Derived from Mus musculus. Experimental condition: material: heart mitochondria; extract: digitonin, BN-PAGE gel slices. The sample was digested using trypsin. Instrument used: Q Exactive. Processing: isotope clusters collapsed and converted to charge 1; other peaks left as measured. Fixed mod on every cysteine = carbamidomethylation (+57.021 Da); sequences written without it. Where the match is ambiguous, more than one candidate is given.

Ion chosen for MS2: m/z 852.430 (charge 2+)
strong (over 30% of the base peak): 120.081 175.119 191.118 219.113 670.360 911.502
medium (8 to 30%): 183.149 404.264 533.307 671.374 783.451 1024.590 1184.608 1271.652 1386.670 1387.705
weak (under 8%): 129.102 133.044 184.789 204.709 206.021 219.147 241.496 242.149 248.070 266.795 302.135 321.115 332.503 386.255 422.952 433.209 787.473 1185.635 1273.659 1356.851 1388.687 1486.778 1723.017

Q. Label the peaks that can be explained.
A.
  120.081 F immonium
  133.044 C(cam) immonium
  175.119 y1
  191.118 a2
  219.113 b2
  242.149 LQ internal
  248.070 SC internal
  302.135 VDS internal
  386.255 y3-H2O
  404.264 y3
  433.209 b4
  533.307 y4
  670.360 y5
  783.451 y6
  911.502 y7
  1024.590 y8
  1184.608 y9
  1271.652 y10
  1386.670 y11

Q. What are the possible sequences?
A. AFVDSCLQLHETKR - 99%

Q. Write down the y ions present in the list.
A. y1, y3, y4, y5, y6, y7, y8, y9, y10 and y11.

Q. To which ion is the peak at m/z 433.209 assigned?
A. The signal at m/z 433.209 corresponds to b4, namely the first 4 residues (AFVD), charge 1+.